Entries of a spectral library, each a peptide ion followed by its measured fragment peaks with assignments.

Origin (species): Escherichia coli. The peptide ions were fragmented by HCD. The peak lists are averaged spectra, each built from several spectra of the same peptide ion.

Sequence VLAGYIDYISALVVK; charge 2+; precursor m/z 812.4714
* 120.08 -> 93,
* 129.10 -> 17 (y1-18),
* 130.09 -> 10 (y1-17),
* 136.08 -> 61 (imm Y),
* 147.08 -> 11,
* 147.11 -> 23 (y1),
* 157.13 -> 8,
* 169.13 -> 11,
* 171.11 -> 8,
* 175.12 -> 19,
* 183.15 -> 23,
* 185.17 -> 100 (a2),
* 187.14 -> 8,
* 191.12 -> 24,
* 193.10 -> 8,
* 195.11 -> 8,
* 197.13 -> 16,
* 199.18 -> 8,
* 201.12 -> 15,
* 211.14 -> 15,
* 213.09 -> 16,
* 213.12 -> 18,
* 213.16 -> 86 (b2),
* 215.14 -> 33,
* 219.11 -> 13,
* 221.09 -> 7,
* 226.12 -> 9,
* 227.10 -> 10,
* 227.18 -> 8,
* 228.13 -> 14,
* 229.12 -> 12,
* 229.16 -> 19 (y2-17),
* 230.11 -> 10,
* 242.15 -> 13 (int. LAG),
* 244.13 -> 19,
* 245.11 -> 13,
* 246.18 -> 13 (y2),
* 249.16 -> 9,
* 254.15 -> 9,
* 258.11 -> 11,
* 260.20 -> 7,
* 263.14 -> 35,
* 270.15 -> 44,
* 284.12 -> 7,
* 284.20 -> 18 (b3),
* 288.16 -> 26,
* 292.13 -> 30 (int. AGY),
* 303.21 -> 7,
* 323.17 -> 8,
* 325.15 -> 9,
* 326.17 -> 16,
* 331.20 -> 12,
* 337.22 -> 9,
* 341.22 -> 11 (b4),
* 342.18 -> 11,
* 343.16 -> 13,
* 345.25 -> 12 (y3),
* 360.19 -> 60,
* 365.22 -> 9,
* 371.23 -> 9 (int. SALV),
* 377.22 -> 18,
* 378.17 -> 16,
* 391.20 -> 16,
* 397.21 -> 10,
* 402.24 -> 11,
* 409.24 -> 79,
* 410.25 -> 95,
* 456.25 -> 16,
* 458.34 -> 12 (y4),
* 459.26 -> 10,
* 476.29 -> 18 (a5),
* 478.27 -> 11,
* 484.27 -> 13,
* 504.28 -> 12 (b5),
* 509.31 -> 8,
* 529.37 -> 10 (y5),
* 532.24 -> 12,
* 616.40 -> 26 (y6),
* 620.34 -> 8,
* 638.36 -> 11,
* 639.35 -> 9,
* 645.32 -> 8,
* 729.49 -> 19 (y7),
* 762.40 -> 14,
* 776.42 -> 8,
* 821.45 -> 21,
* 822.46 -> 26,
* 892.55 -> 21 (y8),
* 936.47 -> 26,
* 937.48 -> 32,
* 1007.58 -> 56 (y9),
* 1050.57 -> 24,
* 1120.66 -> 39 (y10),
* 1150.62 -> 19,
* 1151.61 -> 44,
* 1221.65 -> 15,
* 1222.65 -> 44,
* 1283.72 -> 11 (y11),
* 1340.74 -> 22 (y12),
* 1411.79 -> 26 (y13)
Reliability: near certain

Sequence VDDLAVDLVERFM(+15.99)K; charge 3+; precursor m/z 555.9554
* 143.12 -> 36,
* 147.11 -> 17 (y1),
* 169.10 -> 36,
* 187.11 -> 55 (a2),
* 201.12 -> 35,
* 215.10 -> 53 (b2),
* 300.16 -> 34 (int. DLA),
* 303.41 -> 36,
* 303.45 -> 100,
* 330.13 -> 58 (b3),
* 344.15 -> 40 (int. DDL),
* 415.18 -> 36 (int. DDLA),
* 576.81 -> 26 (y9^2+),
* 580.33 -> 23 (y10-64^2+),
* 612.33 -> 49 (y10^2+),
* 668.86 -> 16 (y11^2+),
* 694.38 -> 24,
* 726.37 -> 47 (y5),
* 726.88 -> 19,
* 751.89 -> 27 (y13-64^2+),
* 783.89 -> 37 (y13^2+),
* 825.43 -> 32 (y6),
* 938.51 -> 23 (y7),
* 989.54 -> 27 (y8-64),
* 1053.54 -> 59 (y8),
* 1152.60 -> 25 (y9)
Reliability: near certain